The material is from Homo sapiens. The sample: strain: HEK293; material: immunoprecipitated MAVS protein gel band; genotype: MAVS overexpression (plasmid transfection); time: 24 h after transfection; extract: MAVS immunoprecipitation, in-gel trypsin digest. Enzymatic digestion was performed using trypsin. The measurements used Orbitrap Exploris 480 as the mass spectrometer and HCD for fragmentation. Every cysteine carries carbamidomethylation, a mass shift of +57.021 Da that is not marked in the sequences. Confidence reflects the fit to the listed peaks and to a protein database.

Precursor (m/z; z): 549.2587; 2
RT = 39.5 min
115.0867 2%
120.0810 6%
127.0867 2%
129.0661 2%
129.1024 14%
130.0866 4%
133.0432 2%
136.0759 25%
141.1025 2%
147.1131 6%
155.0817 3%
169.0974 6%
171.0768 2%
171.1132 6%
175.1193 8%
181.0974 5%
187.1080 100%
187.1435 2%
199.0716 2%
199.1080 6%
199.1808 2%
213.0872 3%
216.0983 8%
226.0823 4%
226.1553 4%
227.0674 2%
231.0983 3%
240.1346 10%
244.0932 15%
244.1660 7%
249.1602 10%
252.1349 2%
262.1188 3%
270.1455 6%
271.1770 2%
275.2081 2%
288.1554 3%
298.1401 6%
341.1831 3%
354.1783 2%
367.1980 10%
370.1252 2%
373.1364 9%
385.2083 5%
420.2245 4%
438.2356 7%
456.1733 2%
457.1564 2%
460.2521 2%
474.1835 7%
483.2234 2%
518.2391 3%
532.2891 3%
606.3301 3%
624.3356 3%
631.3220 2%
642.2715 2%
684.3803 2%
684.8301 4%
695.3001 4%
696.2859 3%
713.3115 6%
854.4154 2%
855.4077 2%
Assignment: NEETPAAPTPA
Conf.: 99%
Molecular formula: C46H72N12O19
Theoretical neutral mass: 1096.5037 Da
Mass error: -0.7 ppm
Bonds covered: 7 of 10
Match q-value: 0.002
Explained peaks:
115.0867 2% unknown
120.0810 6% unknown
127.0867 2% unknown
129.0661 2% unknown
129.1024 14% unknown
130.0866 4% unknown
133.0432 2% unknown
136.0759 25% unknown
141.1025 2% unknown
147.1131 6% unknown
155.0817 3% unknown
169.0974 6% y2-H2O
171.0768 2% unknown
171.1132 6% internal-TP-CO
175.1193 8% unknown
181.0974 5% internal-TP-H2O
187.1080 100% y2
187.1435 2% unknown
199.0716 2% unknown
199.1080 6% internal-TP
199.1808 2% unknown
213.0872 3% internal-ET-H2O
216.0983 8% a2
226.0823 4% b2-H2O
226.1553 4% unknown
227.0674 2% b2-NH3
231.0983 3% internal-ET
240.1346 10% internal-PAA
244.0932 15% b2
244.1660 7% unknown
249.1602 10% unknown
252.1349 2% unknown
262.1188 3% unknown
270.1455 6% y3-H2O
271.1770 2% unknown
275.2081 2% unknown
288.1554 3% y3
298.1401 6% unknown
341.1831 3% internal-TPAA
354.1783 2% unknown
367.1980 10% y4-H2O
370.1252 2% unknown
373.1364 9% b3
385.2083 5% y4
420.2245 4% unknown
438.2356 7% y5-H2O
456.1733 2% b4-H2O
457.1564 2% b4-NH3
460.2521 2% unknown
474.1835 7% b4
483.2234 2% unknown
518.2391 3% unknown
532.2891 3% unknown
606.3301 3% y7-H2O
624.3356 3% y7
631.3220 2% unknown
642.2715 2% b6
684.3803 2% unknown
684.8301 4% unknown
695.3001 4% b7-H2O
696.2859 3% b7-NH3
713.3115 6% b7
854.4154 2% unknown
855.4077 2% unknown